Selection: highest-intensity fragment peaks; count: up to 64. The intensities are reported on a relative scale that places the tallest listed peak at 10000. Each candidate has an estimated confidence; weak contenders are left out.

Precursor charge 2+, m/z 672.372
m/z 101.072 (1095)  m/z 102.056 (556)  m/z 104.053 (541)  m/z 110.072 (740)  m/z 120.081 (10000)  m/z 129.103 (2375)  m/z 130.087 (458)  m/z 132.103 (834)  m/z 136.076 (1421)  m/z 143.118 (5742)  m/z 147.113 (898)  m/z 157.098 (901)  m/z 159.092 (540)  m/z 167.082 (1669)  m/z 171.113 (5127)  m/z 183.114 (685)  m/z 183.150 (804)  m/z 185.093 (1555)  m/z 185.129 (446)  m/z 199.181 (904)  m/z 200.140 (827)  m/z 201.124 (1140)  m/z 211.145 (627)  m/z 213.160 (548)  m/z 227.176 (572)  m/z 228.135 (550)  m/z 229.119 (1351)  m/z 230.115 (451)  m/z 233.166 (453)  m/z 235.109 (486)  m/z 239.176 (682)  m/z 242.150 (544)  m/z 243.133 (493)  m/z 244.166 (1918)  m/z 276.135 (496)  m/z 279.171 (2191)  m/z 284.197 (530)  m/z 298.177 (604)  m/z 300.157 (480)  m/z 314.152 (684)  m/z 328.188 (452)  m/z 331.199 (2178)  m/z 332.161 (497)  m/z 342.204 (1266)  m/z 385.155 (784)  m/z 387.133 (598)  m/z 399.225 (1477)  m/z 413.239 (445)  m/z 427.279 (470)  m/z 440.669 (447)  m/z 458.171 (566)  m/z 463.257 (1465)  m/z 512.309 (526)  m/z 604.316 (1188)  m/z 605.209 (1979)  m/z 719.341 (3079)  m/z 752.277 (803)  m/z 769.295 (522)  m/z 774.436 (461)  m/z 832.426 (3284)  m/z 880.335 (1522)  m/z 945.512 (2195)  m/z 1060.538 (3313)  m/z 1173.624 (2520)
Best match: AVLDLIDC(+57.02)ISPK (99%)
Explained intensity: 57%
Neutral mass: 1342.729 Da
Peptide ends: one end was not made by the enzyme
Order not fixed by the main ion series: A1-V2, C8-I9
Matched peaks:
m/z 101.072 (1095) [?]  m/z 102.056 (556) [?]  m/z 104.053 (541) [?]  m/z 110.072 (740) [?]  m/z 120.081 (10000) [?]  m/z 129.103 (2375) [y1-H2O]  m/z 130.087 (458) [y1-NH3]  m/z 132.103 (834) [?]  m/z 136.076 (1421) [?]  m/z 143.118 (5742) [a2]  m/z 147.113 (898) [y1]  m/z 157.098 (901) [SP-CO internal]  m/z 159.092 (540) [?]  m/z 167.082 (1669) [SP-H2O internal]  m/z 171.113 (5127) [b2]  m/z 183.114 (685) [IS-H2O internal]  m/z 183.150 (804) [?]  m/z 185.093 (1555) [SP internal]  m/z 185.129 (446) [?]  m/z 199.181 (904) [LI-CO internal]  m/z 200.140 (827) [?]  m/z 201.124 (1140) [IS internal]  m/z 211.145 (627) [?]  m/z 213.160 (548) [VL internal]  m/z 227.176 (572) [LI internal]  m/z 228.135 (550) [?]  m/z 229.119 (1351) [LD internal]  m/z 230.115 (451) [?]  m/z 233.166 (453) [?]  m/z 235.109 (486) [?]  m/z 239.176 (682) [?]  m/z 242.150 (544) [?]  m/z 243.133 (493) [?]  m/z 244.166 (1918) [y2]  m/z 276.135 (496) [?]  m/z 279.171 (2191) [?]  m/z 284.197 (530) [b3]  m/z 298.177 (604) [ISP internal]  m/z 300.157 (480) [?]  m/z 314.152 (684) [?]  m/z 328.188 (452) [VLD internal]  m/z 331.199 (2178) [y3]  m/z 332.161 (497) [?]  m/z 342.204 (1266) [LDL internal]  m/z 385.155 (784) [?]  m/z 387.133 (598) [?]  m/z 399.225 (1477) [b4]  m/z 413.239 (445) [?]  m/z 427.279 (470) [?]  m/z 440.669 (447) [?]  m/z 458.171 (566) [?]  m/z 463.257 (1465) [?]  m/z 512.309 (526) [b5]  m/z 604.316 (1188) [y5]  m/z 605.209 (1979) [?]  m/z 719.341 (3079) [y6]  m/z 752.277 (803) [?]  m/z 769.295 (522) [?]  m/z 774.436 (461) [?]  m/z 832.426 (3284) [y7]  m/z 880.335 (1522) [?]  m/z 945.512 (2195) [y8]  m/z 1060.538 (3313) [y9]  m/z 1173.624 (2520) [y10]

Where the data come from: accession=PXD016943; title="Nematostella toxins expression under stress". The sample derives from Nematostella vectensis. Conditions of this sample: material: whole polyps (3 females pooled); strain: North Carolina population; treatment: control (20 °C, normal conditions). Digestion of the proteins employed trypsin. These are HCD spectra acquired on Q Exactive.